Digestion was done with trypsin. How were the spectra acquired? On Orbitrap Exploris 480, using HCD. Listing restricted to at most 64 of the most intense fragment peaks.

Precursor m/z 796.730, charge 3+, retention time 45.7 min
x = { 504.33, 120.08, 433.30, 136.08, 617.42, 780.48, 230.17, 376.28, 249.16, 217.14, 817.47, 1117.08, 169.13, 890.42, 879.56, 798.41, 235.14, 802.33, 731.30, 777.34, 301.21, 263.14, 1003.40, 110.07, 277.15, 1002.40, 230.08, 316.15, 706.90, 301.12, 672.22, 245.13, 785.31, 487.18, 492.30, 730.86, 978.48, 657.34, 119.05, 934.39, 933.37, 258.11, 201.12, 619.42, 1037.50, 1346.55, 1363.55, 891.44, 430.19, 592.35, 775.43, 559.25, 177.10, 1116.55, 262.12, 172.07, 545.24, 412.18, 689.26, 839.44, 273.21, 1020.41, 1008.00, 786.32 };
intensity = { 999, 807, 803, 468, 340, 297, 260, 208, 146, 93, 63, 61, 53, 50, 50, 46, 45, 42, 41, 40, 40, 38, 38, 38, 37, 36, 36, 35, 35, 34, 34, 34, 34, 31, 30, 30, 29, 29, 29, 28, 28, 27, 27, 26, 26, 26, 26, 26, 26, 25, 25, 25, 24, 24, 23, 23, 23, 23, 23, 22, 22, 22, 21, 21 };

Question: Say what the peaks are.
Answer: 376.28 (y1 +K[TMT6plex]), 433.30 (y2 +G), 504.33 (y3 +A), 617.42 (y4 +I), 780.48 (y5 +Y), 245.13 (b2 +IM), 545.24 (b5 +NGE), 731.30 (b7 +AD), 933.37 (b9 +AM), 1020.41 (b10 +S), 978.48 (y17-NH3²⁺), 785.31 (b8-NH3), 1002.40 (b10-H2O), 217.14 (a2), 172.07 (NG internal), 201.12 (SL internal), 230.08 (DGG internal), 235.14 (VY-CO internal), 249.16 (YI-CO internal), 258.11 (GEA internal), 262.12 (GGF internal), 263.14 (VY internal), 277.15 (YI internal), 301.12 (NGE internal), 316.15 (SLD internal), 120.08 (immonium F), 136.08 (immonium Y), 230.17 (intact tag), 1003.40 (b10-H2O iso1)

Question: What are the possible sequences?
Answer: IMNGEADAMSLDGGFVYIAGK[TMT6plex]
Match probability: 0.99
Other possibilities: nothing close

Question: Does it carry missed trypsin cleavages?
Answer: The peptide contains none.

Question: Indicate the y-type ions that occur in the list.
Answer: y1, y2, y3, y4 and y5.

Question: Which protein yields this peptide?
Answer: Serotransferrin (TF, P02787), residues 400 to 420.

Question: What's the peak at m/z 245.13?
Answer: The identity of the m/z 245.13 peak is b2: the first 2 residues (IM), charge 1+.